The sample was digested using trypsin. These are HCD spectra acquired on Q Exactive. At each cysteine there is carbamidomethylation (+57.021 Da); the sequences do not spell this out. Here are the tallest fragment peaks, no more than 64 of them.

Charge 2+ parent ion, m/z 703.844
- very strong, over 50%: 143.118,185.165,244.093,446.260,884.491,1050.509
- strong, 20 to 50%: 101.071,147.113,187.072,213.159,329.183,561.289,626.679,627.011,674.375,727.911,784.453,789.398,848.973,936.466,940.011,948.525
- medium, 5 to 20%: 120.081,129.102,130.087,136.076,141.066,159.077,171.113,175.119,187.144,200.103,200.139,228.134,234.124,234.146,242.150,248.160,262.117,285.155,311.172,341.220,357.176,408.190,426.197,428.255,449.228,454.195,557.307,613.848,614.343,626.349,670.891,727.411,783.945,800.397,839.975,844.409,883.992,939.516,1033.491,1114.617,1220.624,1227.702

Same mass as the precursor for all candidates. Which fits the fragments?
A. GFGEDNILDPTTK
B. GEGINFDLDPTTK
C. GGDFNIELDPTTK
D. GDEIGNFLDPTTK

B, namely GEGINFDLDPTTK. Match counts for b and y ions: 6 for A, 12 for B, 5 for C and 5 for D.

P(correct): 99%
Fragment assignments: 446.260 y4, 1050.509 y9, 244.093 b3, 789.398 y7, 329.183 a4, 936.466 y8, 187.072 b2, 147.113 y1, 674.375 y6, 561.289 y5, 129.102 y1-H2O, 120.081 immonium F, 248.160 y2, 159.077 a2, 357.176 b4, 285.155 int. GIN, 454.195 b5-NH3, 1033.491 y9-NH3, 1220.624 y11, 130.087 y1-NH3